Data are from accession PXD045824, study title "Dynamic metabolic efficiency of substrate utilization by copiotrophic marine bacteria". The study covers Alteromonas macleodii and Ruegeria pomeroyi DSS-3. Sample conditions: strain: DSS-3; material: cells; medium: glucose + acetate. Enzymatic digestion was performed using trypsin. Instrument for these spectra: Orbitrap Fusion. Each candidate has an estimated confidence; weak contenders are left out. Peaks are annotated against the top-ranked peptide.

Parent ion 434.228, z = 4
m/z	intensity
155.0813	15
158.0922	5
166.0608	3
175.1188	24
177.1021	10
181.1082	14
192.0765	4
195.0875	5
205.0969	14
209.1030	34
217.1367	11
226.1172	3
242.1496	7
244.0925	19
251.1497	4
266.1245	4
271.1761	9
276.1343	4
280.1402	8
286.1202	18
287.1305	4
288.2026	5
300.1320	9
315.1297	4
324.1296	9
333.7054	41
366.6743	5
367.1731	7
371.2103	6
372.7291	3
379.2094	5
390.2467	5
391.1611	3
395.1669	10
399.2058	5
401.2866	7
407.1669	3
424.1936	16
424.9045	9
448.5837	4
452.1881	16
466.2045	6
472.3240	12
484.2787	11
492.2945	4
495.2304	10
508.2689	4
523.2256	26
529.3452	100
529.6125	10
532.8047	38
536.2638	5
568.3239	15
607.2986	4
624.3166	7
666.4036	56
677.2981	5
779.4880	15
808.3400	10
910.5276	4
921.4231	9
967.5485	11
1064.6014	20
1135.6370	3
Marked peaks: 175.1188 -> y1; 288.2026 -> y2; 401.2866 -> y3; 472.3240 -> y4; 529.3452 -> y5; 666.4036 -> y6; 333.7054 -> y6(2+); 779.4880 -> y7; 390.2467 -> y7(2+); 910.5276 -> y8; 967.5485 -> y9; 484.2787 -> y9(2+); 1064.6014 -> y10; 532.8047 -> y10(2+); 1135.6370 -> y11; 568.3239 -> y11(2+); 424.9045 -> y12(3+); 448.5837 -> y13(3+); 529.6125 -> y16(3+); 205.0969 -> b2; 276.1343 -> b3; 391.1611 -> b4; 300.1320 -> b6(2+); 158.0922 -> y1-NH3; 271.1761 -> y2-NH3; 177.1021 -> a2; 155.0813 -> internal-PG; 181.1082 -> internal-AH-CO; 195.0875 -> internal-HG; 209.1030 -> internal-AH; 226.1172 -> internal-APG; 242.1496 -> internal-GAI; 244.0925 -> internal-GAD; 251.1497 -> internal-LH; 266.1245 -> internal-HGA; 280.1402 -> internal-AHA; 286.1202 -> internal-PGM; 315.1297 -> internal-GADA; 324.1296 -> internal-DAH; 379.2094 -> internal-LHGA; 395.1669 -> internal-ADAH; 399.2058 -> internal-PGML; 536.2638 -> internal-PGMLH
Potential peptides: {"FGADAHAPGMLHGAILR": 0.99}
Modified residues: none | Elemental formula: C77H120N24O20S | Monoisotopic mass: 1732.8831 Da | Share of listed intensity explained: 79% | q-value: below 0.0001 | Neutral mass: 1732.883 Da